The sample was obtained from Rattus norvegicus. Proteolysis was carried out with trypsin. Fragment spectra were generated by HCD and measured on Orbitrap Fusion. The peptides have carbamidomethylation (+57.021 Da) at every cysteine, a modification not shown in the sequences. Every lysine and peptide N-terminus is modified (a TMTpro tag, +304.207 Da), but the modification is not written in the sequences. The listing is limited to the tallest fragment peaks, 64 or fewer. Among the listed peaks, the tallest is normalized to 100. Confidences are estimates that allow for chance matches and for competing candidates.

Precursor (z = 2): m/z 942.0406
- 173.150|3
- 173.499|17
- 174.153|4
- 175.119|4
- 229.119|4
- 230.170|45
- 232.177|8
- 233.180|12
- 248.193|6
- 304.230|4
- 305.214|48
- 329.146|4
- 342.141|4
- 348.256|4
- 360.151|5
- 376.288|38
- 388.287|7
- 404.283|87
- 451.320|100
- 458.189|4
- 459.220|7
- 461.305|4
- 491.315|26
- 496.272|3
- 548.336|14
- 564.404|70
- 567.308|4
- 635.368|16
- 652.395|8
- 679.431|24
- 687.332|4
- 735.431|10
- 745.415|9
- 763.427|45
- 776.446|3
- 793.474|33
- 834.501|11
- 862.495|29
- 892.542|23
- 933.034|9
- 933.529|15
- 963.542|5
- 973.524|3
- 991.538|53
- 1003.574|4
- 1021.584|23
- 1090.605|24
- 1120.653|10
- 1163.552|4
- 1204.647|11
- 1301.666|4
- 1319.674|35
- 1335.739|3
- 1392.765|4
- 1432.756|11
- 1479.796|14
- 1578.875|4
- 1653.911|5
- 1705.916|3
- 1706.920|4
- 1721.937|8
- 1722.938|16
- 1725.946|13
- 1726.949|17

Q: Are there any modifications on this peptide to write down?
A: No modifications to list.

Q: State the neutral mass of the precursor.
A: Evaluating 2 × (m/z − 1.00728) gives 1882.067 Da.

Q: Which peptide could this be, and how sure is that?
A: {"VSGSQVEVNDIK": 0.99}

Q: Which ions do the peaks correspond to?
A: 229.119 int(VE), 305.214 whole tag, 329.146 int(VND), 360.151 int(SGSQ), 376.288 a(1), 404.283 b(1), 451.320 y(1), 458.189 int(EVND), 491.315 b(2), 548.336 b(3), 564.404 y(2), 635.368 b(4), 679.431 y(3), 735.431 a(5), 745.415 b(5)-H2O, 763.427 b(5), 776.446 y(4)-NH3, 793.474 y(4), 834.501 a(6), 862.495 b(6), 892.542 y(5), 933.034 parent-H2O(2+), 933.529 parent-NH3(2+), 963.542 a(7), 973.524 b(7)-H2O, 991.538 b(7), 1003.574 y(6)-H2O, 1021.584 y(6), 1090.605 b(8), 1120.653 y(7), 1204.647 b(9), 1301.666 b(10)-H2O, 1319.674 b(10), 1335.739 y(9), 1392.765 y(10), 1432.756 b(11), 1479.796 y(11)

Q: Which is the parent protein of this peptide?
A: SLIT-ROBO Rho GTPase-activating protein 2 (Srgap2, D4A208), residues 528 to 539; the same sequence is also encoded elsewhere (other genes: 2).